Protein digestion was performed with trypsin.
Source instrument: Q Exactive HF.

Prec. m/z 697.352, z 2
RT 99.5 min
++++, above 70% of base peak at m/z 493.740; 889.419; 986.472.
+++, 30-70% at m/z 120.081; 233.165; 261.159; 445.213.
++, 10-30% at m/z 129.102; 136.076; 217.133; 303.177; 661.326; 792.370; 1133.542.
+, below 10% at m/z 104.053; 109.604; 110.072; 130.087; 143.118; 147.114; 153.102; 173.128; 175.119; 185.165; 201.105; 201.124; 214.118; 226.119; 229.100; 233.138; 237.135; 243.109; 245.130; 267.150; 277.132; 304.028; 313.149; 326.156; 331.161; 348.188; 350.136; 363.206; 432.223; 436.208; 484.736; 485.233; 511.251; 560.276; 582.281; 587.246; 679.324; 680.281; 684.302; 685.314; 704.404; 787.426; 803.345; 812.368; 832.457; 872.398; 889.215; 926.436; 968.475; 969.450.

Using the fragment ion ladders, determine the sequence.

Charge 2+ and m/z 697.352 put the neutral mass of the precursor at 1392.689 Da.

From the C-terminus, the y series, with water plus one proton (19.018) as its origin:
y1 175.119: +156.101 = R
y2 303.177: +128.058 = Q
y3 432.223: +129.046 = E
y4 560.276: +128.053 = Q
y5 661.326: +101.050 = T
y6 792.370: +131.044 = M
y7 889.419: +97.049 = P
y8 986.472: +97.053 = P
y9 1133.542: +147.070 = F
Delta mass, final y ion to intact peptide (MH+): 260.15 = a gap (could be F + L/I, in either order)

What the steps support is (260.15 Da)FPPMTQEQR; they leave the rest open.

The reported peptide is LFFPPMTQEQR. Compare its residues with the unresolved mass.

260.15 = LF (calculated 260.152)
Peptide mass: 1392.686 Da (calculated).

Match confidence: confident
Ion assignments: Imm-M (104.05), Imm-F (120.08), y1 (175.12), internal PM-28 (201.11), internal FP-28 (217.13), internal PM (229.10), a2 (233.17), internal FP (245.13), b2 (261.16), y2 (303.18), internal PPM (326.16), y3 (432.22), y7-18^2 (436.21), y7^2 (445.21), y8-18^2 (484.74), y8-18^2 isotope (485.23), y8^2 (493.74), y4 (560.28), internal PMTQE (587.25), y5 (661.33), internal PPMTQE (684.30), y6 (792.37), y7-17 (872.40), y7 (889.42), y8-17 (969.45), y8 (986.47), y9 (1133.54)